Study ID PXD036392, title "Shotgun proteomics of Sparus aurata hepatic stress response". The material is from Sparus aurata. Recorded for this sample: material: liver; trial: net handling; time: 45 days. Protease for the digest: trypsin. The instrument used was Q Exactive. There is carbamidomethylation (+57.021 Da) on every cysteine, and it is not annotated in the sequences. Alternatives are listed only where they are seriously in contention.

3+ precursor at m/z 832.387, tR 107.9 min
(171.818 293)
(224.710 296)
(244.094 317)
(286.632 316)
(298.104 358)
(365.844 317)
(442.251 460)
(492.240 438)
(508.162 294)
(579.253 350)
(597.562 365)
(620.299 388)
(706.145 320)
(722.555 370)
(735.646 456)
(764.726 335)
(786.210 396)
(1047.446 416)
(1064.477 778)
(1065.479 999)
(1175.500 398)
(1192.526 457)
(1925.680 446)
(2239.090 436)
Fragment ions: 244.094 = b_3, 492.240 = y_4, 620.299 = y_5, 1047.446 = y_9-NH3, 1064.477 = y_9, 1065.479 = y_9 M+1, 1175.500 = y_10-NH3, 1192.526 = y_10
Leading candidate: GDAQAYVELNELQGNSWQETSR
Probability: 0.60
Lower-ranked matches: none
Precursor neutral mass: 2494.139 Da